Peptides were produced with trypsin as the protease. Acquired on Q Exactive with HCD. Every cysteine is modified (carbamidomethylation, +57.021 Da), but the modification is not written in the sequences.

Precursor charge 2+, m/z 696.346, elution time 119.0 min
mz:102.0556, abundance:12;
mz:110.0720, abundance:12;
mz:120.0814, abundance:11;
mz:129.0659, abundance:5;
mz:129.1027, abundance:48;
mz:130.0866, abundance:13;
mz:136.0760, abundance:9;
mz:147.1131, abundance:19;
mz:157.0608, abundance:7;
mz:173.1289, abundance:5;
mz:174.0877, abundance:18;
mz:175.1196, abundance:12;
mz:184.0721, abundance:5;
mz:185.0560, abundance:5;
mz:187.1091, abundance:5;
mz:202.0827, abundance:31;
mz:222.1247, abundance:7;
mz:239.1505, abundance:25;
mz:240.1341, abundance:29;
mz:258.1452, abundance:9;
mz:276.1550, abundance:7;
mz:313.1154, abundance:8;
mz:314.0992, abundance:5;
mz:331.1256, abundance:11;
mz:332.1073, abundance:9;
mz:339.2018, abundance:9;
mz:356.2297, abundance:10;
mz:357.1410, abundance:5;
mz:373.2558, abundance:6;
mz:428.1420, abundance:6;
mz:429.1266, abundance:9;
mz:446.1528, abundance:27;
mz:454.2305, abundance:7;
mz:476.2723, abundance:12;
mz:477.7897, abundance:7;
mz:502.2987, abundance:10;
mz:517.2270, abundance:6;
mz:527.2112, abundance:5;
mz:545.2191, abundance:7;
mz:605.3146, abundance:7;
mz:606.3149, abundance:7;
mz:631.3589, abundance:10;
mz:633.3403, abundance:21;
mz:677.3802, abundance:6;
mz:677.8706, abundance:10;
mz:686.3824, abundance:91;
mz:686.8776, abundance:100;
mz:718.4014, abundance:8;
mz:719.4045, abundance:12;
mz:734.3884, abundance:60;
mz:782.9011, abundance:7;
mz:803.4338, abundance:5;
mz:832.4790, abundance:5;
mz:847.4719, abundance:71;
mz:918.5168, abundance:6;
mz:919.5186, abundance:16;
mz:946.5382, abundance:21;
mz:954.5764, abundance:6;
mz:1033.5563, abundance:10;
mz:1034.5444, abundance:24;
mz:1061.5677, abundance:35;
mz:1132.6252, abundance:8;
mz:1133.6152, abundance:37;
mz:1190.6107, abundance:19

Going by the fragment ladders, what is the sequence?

The precursor ion (m/z 696.346, charge 2+) has a neutral mass of 1390.677 Da.

y series, C-terminal end first, starting from the mass of water plus a proton (19.018):
y1 175.1196: +156.1018 = R
y3 373.2558: +198.1362 = tentatively V + V
y4 502.2987: +129.0429 = E
y5 633.3403: +131.0416 = M
y6 734.3884: +101.0481 = T
y7 847.4719: +113.0835 = L/I
y8 946.5382: +99.0663 = V
y9 1061.5677: +115.0295 = D
y10 1190.6107: +129.0430 = E
From the last y ion to the whole peptide (MH+): 201.07 = a gap that fits N + S (order open)

b series, N-terminal end first, starting from the mass of a proton (1.007):
b2 202.0827: +201.0754 = a gap that fits N + S (order open)
b3 331.1256: +129.0429 = E
b4 446.1528: +115.0272 = D
b5 545.2191: +99.0663 = V

What the steps support is {201.0754}EDVLTME{198.1362}R; they leave the rest open. L = Leu or Ile.

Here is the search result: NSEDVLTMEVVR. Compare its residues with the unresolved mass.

NS accounts for the 201.0754 gap (calc. 201.075).
VV accounts for the 198.1362 gap (calc. 198.137).
The peptide's calculated mass is 1390.676 Da.

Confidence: 99%
Labelled peaks: 102.0556 = immonium E, 174.0877 = a2, 175.1196 = y1, 184.0721 = b2-H2O, 185.0560 = b2-NH3, 202.0827 = b2, 313.1154 = b3-H2O, 314.0992 = b3-NH3, 331.1256 = b3, 332.1073 = internal-SED, 356.2297 = y3-NH3, 373.2558 = y3, 428.1420 = b4-H2O, 429.1266 = b4-NH3, 446.1528 = b4, 502.2987 = y4, 517.2270 = a5, 527.2112 = b5-H2O, 545.2191 = b5, 633.3403 = y5, 734.3884 = y6, 847.4719 = y7, 946.5382 = y8, 1061.5677 = y9, 1190.6107 = y10
Likely interfering peptide: QKVDSLLESLEK, charge 2, m/z 694.89; its peaks: 147.1131 = y1, 276.1550 = y2, 476.2723 = y4, 605.3146 = y5, 718.4014 = y6, 918.5168 = y8